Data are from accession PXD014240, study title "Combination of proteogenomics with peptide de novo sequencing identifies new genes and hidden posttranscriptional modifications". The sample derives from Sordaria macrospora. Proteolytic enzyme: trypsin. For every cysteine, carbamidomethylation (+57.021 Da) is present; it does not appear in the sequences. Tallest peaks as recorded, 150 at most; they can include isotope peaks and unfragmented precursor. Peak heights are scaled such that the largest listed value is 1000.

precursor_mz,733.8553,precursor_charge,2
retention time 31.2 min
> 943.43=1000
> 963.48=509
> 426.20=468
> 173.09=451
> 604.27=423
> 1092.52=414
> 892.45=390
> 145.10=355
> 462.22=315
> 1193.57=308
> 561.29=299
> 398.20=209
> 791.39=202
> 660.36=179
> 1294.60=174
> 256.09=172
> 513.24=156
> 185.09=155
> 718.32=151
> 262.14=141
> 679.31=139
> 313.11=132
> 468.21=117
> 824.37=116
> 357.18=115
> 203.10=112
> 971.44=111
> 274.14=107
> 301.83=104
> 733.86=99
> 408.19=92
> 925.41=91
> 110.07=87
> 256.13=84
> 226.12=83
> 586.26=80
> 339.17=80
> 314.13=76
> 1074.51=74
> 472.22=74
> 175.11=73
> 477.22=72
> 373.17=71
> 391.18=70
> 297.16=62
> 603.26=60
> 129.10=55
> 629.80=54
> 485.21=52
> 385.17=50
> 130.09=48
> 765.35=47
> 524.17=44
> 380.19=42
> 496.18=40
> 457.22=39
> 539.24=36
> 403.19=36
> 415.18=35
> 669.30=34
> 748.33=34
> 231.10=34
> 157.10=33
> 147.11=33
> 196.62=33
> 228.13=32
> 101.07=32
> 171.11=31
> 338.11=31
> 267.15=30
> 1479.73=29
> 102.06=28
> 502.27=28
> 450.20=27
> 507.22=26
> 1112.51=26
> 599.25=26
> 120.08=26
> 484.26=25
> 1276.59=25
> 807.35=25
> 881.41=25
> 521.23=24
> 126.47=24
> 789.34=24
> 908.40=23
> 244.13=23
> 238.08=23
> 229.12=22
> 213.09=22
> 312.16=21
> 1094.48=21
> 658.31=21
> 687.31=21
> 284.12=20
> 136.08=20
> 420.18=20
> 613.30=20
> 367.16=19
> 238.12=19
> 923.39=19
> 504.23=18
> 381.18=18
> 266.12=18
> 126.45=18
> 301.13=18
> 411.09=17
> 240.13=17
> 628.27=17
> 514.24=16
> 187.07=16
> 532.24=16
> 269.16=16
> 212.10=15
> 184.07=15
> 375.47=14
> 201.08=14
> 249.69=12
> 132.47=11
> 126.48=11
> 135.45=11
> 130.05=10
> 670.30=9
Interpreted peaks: 963.48 y9, 173.09 b2, 1092.52 y10, 892.45 y8, 145.10 a2, 462.22 y4, 1193.57 y11, 561.29 y5, 791.39 y7, 660.36 y6, 185.09 int TT-H2O, 262.14 y2, 357.18 b4-H2O, 203.10 int TT, 274.14 b3, 256.13 b3-H2O, 1074.51 y10-H2O, 175.11 int TT-CO, 373.17 y3-H2O, 391.18 y3, 129.10 y1-H2O, 130.09 y1-NH3, 231.10 int TE, 147.11 y1, 171.11 int VA, 102.06 imm. E, 1276.59 y12-H2O, 807.35 b8, 789.34 b8-H2O, 244.13 y2-H2O, 213.09 int TE-H2O, 658.31 b7-H2O, 504.23 b5
Putative peptide: TATTEATMVVAEDK
Estimated probability: 0.99
Formula: C60H103N15O25S
Theoretical neutral mass: 1465.6970 Da
Precursor error: -0.7 ppm
Matched intensity: 44%
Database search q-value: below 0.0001
Protein: Uncharacterized protein (SMACR_04310, A0A8S9A1T9)